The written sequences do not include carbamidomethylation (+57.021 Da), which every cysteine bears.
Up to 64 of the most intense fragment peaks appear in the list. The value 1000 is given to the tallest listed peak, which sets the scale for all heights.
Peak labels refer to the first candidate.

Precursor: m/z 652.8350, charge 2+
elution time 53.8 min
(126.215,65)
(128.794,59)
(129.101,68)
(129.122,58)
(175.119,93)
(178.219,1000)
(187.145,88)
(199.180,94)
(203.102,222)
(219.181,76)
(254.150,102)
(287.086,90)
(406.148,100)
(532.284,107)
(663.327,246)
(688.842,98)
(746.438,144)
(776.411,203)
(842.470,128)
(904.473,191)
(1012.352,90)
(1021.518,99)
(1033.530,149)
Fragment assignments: y1 at 175.12, b3-H2O at 254.15, y3 at 532.28, y4 at 663.33, y5 at 776.41, y6 at 904.47
Possible identities:
1. GTLEQIMK(+114.04)DR | 0.99
Formula: C53H93N17O19S
Calculated mass: 1303.6554 Da
Error: +0.0 ppm
Explained intensity: 26%
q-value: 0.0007
Precursor neutral mass: 1303.655 Da
Residues the ladder does not order: G1-E4, K8-D9

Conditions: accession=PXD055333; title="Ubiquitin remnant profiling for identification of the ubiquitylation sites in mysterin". The sample under study is from Homo sapiens. Conditions of this sample: strain: HEK293T; material: cells; genotype: mysterin wild type overexpression; extract: K-ε-GG ubiquitin remnant peptide enrichment. The protein sample was treated with trypsin for digestion. Data were collected with HCD fragmentation on Orbitrap Fusion Lumos.